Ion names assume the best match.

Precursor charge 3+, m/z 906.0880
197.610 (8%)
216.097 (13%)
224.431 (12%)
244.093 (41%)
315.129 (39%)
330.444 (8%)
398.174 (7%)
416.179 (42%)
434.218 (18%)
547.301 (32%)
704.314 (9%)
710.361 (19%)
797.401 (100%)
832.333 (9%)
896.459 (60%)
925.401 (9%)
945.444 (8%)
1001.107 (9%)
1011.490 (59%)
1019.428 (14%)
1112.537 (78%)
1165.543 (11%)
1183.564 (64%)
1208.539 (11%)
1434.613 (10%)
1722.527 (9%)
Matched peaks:
- a_2+, 216.097
- b_2+, 244.093
- b_3+, 315.129
- b_4-H2O+, 398.174
- b_4+, 416.179
- y_3+, 434.218
- y_4+, 547.301
- y_5+, 710.361
- y_6+, 797.401
- y_7+, 896.459
- b_9+, 945.444
- y_8+, 1011.490
- y_9+, 1112.537
- y_10+, 1183.564
- b_14+, 1434.613
Ranking:
- NEATPMSTISGTEDVATDVSYLMQR, almost certain
Molecular formula: C112H182N30O44S2
Precursor error: +2.0 ppm
Intensity explained: 85%
Backbone bonds with an ion: 13 of 24
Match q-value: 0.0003
Order taken from the database: N1-E2, P5-I9, S10-D14, M23-R25

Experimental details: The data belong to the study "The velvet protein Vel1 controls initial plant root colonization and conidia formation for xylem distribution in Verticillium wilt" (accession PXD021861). The sample is from Verticillium dahliae JR2. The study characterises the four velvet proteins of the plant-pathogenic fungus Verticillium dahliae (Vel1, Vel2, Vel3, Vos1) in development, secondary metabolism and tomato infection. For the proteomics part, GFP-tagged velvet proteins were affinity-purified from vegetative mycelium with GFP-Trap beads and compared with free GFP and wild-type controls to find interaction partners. The proteins had been digested by trypsin. Spectra from Q Exactive HF. Fragment m/z values are singly charged equivalents where a charge could be assigned, and as recorded otherwise.